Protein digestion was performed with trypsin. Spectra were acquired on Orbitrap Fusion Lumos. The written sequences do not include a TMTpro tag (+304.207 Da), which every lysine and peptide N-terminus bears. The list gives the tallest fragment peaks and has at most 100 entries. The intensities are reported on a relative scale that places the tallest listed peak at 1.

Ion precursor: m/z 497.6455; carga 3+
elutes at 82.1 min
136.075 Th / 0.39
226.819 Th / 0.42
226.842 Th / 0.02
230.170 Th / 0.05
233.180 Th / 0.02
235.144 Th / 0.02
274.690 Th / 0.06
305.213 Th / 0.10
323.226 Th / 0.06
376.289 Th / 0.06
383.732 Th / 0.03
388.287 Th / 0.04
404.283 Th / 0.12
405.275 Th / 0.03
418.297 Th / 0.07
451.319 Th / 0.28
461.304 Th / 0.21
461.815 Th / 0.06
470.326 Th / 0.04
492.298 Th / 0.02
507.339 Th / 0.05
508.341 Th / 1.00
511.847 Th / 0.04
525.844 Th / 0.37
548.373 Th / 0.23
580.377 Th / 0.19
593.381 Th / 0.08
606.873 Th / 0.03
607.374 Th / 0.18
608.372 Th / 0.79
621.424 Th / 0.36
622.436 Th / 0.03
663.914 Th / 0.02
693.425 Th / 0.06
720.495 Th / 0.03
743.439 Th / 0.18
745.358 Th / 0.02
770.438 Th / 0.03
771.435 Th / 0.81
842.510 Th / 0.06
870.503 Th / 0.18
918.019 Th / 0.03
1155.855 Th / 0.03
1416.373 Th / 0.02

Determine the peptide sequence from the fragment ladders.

The precursor, m/z 497.6455 with charge state 3+, has neutral mass 1489.915 Da.

y ladder (C-terminus first), start = water + proton (19.018):
y1 451.319: +432.301 = K(+304.21)
y2 508.341: +57.022 = G
y3 621.424: +113.083 = L/I
y4 720.495: +99.071 = V
From the last y ion to the whole peptide (MH+): 770.43 = an open gap

b ladder, starting at 1.007 for a proton, read from the N-terminus:
b1 404.283: +403.276 = V with the terminal +304.21
b2 461.304: +57.021 = G
b3 608.372: +147.068 = F
b4 771.435: +163.063 = Y
b5 870.503: +99.068 = V
Delta (MH+ - H2O - last b): 602.41 = an open gap

Calculated mass 1489.915 Da; matched peptide VGFYVLGK. The ladders do not distinguish L from I.

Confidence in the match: firm, 99%
Matched peaks: 136.075 imm. Y; 305.213 intact tag; 376.289 a1; 404.283 b1; 451.319 y1; 461.304 b2; 508.341 y2; 580.377 a3; 608.372 b3; 621.424 y3; 720.495 y4; 743.439 a4; 771.435 b4; 842.510 a5; 870.503 b5